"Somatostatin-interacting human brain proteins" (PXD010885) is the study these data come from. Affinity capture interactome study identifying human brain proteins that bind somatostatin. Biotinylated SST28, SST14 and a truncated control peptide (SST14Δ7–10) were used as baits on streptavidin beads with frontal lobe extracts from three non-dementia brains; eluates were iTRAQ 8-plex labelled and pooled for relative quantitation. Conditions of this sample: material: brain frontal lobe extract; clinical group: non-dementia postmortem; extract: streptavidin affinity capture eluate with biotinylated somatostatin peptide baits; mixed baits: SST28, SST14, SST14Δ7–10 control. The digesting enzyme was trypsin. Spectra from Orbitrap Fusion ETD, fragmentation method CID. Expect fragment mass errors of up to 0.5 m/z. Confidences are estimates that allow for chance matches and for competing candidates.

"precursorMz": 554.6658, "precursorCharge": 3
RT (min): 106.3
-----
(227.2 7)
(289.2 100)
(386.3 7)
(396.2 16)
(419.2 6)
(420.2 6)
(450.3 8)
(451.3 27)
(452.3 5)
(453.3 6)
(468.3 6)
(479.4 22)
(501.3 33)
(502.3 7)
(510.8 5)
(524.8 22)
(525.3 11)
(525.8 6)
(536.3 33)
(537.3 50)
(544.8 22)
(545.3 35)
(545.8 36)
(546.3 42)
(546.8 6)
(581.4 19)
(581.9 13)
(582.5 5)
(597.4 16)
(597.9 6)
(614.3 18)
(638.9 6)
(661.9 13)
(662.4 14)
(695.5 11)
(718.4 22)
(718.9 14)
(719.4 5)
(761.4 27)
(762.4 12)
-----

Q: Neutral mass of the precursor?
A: In daltons, 1660.976, from (m/z − 1.00728) × 3.

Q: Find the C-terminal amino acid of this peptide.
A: R (arginine).

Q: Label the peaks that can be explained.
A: y3 +NPR 386.3; y4 +D 501.3; y5 +I 614.3; y6 +F 761.4; y7^2+ +K[iTRAQ8plex] 597.4; y8^2+ +E 662.4; y9^2+ +I 718.4; y9^3+ 479.4; b2 +LL 227.2; b6^2+ 524.8; b7^2+ +I 581.4; b8^2+ +D 638.9; b5^2+ or b4-H2O 451.3; y4 M+1 502.3; y6 M+1 762.4

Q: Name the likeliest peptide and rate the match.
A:
  LLIEK[iTRAQ8plex]FIDNPR	99%

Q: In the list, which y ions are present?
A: y3, y4, y5, y6, y7, y8 and y9.

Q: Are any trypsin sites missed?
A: 1 altogether: after K5.

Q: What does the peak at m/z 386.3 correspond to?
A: For m/z 386.3, the assignment is y3: the last 3 residues (NPR), charge 1+.

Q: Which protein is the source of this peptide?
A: Propionyl-CoA carboxylase alpha chain, mitochondrial (PCCA, P05165), residues 258 to 268.